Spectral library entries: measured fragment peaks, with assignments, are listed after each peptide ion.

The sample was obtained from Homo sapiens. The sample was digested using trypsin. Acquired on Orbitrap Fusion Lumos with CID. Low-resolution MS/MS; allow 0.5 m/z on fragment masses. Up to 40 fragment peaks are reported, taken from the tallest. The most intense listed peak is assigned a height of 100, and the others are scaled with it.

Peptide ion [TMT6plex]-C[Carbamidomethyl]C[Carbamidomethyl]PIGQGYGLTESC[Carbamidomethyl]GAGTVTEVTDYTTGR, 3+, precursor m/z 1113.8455
434.2 | 24 (y4)
597.4 | 24 (y5)
712.4 | 39 (y6)
760.4 | 89 (b4)
761.4 | 26 (b4 M+1)
813.4 | 77 (y7)
814.4 | 23 (y7 M+1)
888.1 | 25 (y17^2)
912.5 | 56 (y8)
913.5 | 26 (y8 M+1)
945.5 | 48 (b6)
946.5 | 25 (b6 M+1)
1002.8 | 26 (y19^2)
1003.6 | 19
1041.4 | 54 (y9)
1050.3 | 19 (b18^2)
1090.4 | 45
1091.1 | 100
1142.6 | 94 (y10)
1143.6 | 56 (y10 M+1)
1165.6 | 48 (b8)
1166.6 | 25 (b8 M+1)
1198.3 | 22 (y23^2)
1206.1 | 24
1241.7 | 25 (y11)
1255.7 | 20
1264.4 | 46 (b22^2)
1291.0 | 48 (y25^2)
1315.0 | 41 (b23^2)
1335.7 | 50 (b10)
1336.7 | 39 (b10 M+1)
1399.7 | 53 (y13)
1400.7 | 32 (y13 M+1)
1436.7 | 28 (b11)
1437.8 | 20 (b11 M+1)
1454.1 | 59 (b25^2)
1504.6 | 35 (b26^2)
1546.2 | 20
1565.8 | 41 (b12)
1566.7 | 36 (b12 M+1)
Reliability: 99%

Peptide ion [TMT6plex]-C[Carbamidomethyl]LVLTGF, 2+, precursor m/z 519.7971
166.1 | 13 (y1)
177.1 | 4
182.1 | 2
223.1 | 35 (y2)
281.1 | 9
282.1 | 11
299.0 | 2
300.1 | 2
324.2 | 44 (y3)
358.3 | 4
376.3 | 3
385.3 | 2
399.8 | 6
408.8 | 22
415.3 | 2
416.1 | 2
427.6 | 2
428.3 | 99
429.3 | 2
433.3 | 5
437.3 | 46 (y4)
488.9 | 2
496.8 | 2
502.0 | 3
503.3 | 4 (b2)
504.1 | 23
505.4 | 3
507.9 | 11
508.7 | 5
510.8 | 100 (p-H2O^2)
536.4 | 2 (y5)
578.5 | 3
602.4 | 33 (b3)
654.4 | 3
714.6 | 2
715.5 | 86 (b4)
786.4 | 2
816.5 | 95 (b5)
857.5 | 6
873.6 | 44 (b6)
Reliability: 98%

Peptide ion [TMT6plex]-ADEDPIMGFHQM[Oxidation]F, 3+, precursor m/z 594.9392
355.1 | 9
357.1 | 14
376.2 | 9
379.4 | 54
399.0 | 9
421.6 | 9
422.3 | 15
435.9 | 48 (b6^2)
448.6 | 10
454.0 | 8
457.5 | 45 (y7^2)
484.0 | 10
501.6 | 36 (b7^2)
512.1 | 13
512.8 | 26
513.8 | 8
530.0 | 28 (b8^2)
540.3 | 36
562.6 | 31 (y9^2)
568.2 | 7
574.1 | 24
577.3 | 8
586.4 | 15
660.3 | 26 (b4)
661.3 | 15
671.6 | 9
695.2 | 7
725.4 | 15 (y5)
736.3 | 27 (b11^2)
754.5 | 8
757.4 | 24 (b5)
758.3 | 17
782.3 | 38 (y6)
783.3 | 43
809.9 | 100
870.5 | 38 (b6)
871.5 | 36
913.4 | 39 (y7)
914.4 | 40
915.3 | 8
Reliability: 99%

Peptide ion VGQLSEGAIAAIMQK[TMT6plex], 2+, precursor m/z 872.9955
376.2 | 20 (y1)
504.5 | 28 (y2)
635.4 | 86 (y3)
699.4 | 12
722.1 | 16 (y12-H2O^2)
722.9 | 73
724.3 | 12 (b8-H2O)
742.4 | 23 (b8)
748.5 | 57 (y4)
811.5 | 10
812.4 | 17
813.5 | 13
814.3 | 13
815.8 | 11
819.5 | 81 (y5)
820.4 | 10 (y5 M+1)
822.9 | 10
837.4 | 24 (b9-H2O)
840.9 | 10
851.6 | 10
855.4 | 74 (b9)
864.1 | 20 (p-H2O^2)
890.6 | 100 (y6)
908.5 | 11 (b10-H2O)
926.6 | 37 (b10)
932.6 | 18
933.5 | 18
934.5 | 14
979.5 | 13 (b11-H2O)
997.5 | 34 (b11)
1003.7 | 47 (y7)
1074.7 | 12 (y8)
1083.7 | 11
1092.6 | 11 (b12-H2O)
1110.6 | 41 (b12)
1131.8 | 33 (y9)
1241.7 | 20 (b13)
1260.7 | 15 (y10)
1347.7 | 21 (y11)
1369.7 | 24 (b14)
Reliability: 99%